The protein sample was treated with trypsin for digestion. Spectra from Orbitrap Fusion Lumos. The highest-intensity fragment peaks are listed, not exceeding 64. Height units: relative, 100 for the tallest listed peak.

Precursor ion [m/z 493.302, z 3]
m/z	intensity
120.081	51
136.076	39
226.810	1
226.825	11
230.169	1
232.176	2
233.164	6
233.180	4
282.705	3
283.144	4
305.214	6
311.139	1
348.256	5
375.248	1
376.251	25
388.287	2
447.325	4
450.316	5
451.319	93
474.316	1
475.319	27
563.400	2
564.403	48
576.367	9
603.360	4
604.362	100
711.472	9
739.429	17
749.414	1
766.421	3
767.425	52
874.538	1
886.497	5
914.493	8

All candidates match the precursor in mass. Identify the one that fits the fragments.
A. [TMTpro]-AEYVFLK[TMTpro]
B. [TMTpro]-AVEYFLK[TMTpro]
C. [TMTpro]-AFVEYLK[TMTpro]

Answer: B
Matched b and y ions per candidate: 7 for A, 10 for B and 5 for C.

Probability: 0.99
Peak annotations: Imm-F 120.081 | Imm-Y 136.076 | y2 2+ 282.705 | internal YF-CO 283.144 | tag ion 305.214 | internal YF 311.139 | a1 348.256 | b1 376.251 | a2 447.325 | y1 451.319 | b2 475.319 | y2 564.403 | a3 576.367 | b3 604.362 | y3 711.472 | a4 739.429 | b4-H2O 749.414 | b4 767.425 | y4 874.538 | a5 886.497 | b5 914.493